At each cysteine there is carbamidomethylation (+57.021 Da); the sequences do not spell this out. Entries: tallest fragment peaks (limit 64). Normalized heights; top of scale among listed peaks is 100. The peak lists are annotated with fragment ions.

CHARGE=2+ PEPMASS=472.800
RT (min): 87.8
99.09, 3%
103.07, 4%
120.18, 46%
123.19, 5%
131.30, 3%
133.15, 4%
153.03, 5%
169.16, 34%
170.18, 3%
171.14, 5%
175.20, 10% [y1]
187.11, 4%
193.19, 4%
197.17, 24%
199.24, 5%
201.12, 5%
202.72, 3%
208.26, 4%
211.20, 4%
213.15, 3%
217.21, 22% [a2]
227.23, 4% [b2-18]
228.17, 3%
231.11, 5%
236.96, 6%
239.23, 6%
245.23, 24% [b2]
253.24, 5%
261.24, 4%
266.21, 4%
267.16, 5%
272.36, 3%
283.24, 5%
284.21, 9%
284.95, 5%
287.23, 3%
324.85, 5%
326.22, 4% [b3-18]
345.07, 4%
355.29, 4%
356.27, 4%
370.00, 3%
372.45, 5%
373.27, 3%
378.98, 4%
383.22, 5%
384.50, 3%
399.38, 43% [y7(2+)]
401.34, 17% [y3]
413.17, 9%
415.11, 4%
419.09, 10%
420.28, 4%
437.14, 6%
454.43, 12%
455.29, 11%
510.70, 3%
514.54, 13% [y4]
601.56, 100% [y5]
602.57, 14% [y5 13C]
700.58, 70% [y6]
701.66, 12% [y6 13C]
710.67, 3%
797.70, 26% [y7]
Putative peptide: FPVSLLLR [confident]
Chemical formula: C46H77N11O10 | Monoisotopic mass: 943.5855 Da | Share of listed intensity explained: 52% | Backbone bonds with an ion: 6 of 7 | Precursor neutral mass: 943.585 Da | Order taken from the database: none

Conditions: Sample source (organism): Deinococcus radiodurans R1 = ATCC 13939 = DSM 20539. Digestion of the proteins employed trypsin. How were the ions fragmented? By HCD. Low-resolution MS/MS; allow 0.5 m/z on fragment masses.